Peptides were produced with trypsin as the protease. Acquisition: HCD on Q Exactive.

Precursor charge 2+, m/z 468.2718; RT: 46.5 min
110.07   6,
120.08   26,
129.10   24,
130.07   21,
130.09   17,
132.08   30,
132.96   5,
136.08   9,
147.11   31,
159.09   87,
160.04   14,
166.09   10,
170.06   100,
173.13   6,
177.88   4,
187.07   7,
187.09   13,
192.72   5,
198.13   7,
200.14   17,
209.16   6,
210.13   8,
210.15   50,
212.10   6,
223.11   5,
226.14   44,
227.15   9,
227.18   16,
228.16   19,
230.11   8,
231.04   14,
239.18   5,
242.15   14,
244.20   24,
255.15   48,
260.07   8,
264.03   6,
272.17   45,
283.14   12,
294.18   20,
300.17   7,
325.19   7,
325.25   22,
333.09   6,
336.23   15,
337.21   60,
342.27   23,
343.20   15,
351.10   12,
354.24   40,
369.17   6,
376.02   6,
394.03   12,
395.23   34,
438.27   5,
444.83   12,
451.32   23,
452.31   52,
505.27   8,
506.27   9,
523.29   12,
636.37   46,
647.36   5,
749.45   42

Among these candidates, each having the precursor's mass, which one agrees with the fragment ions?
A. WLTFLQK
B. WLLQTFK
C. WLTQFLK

Answer: B (WLLQTFK). Matched b and y ion counts: 4 for A, 7 for B and 4 for C.

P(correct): 99%
Interpreted peaks:
  120.08 immonium F
  129.10 y1-H2O
  130.09 y1-NH3
  147.11 y1
  159.09 immonium W
  272.17 a2
  294.18 y2
  300.17 b2
  325.19 LQT-H2O internal
  343.20 LQT internal
  395.23 y3
  505.27 y4-H2O
  523.29 y4
  636.37 y5
  749.45 y6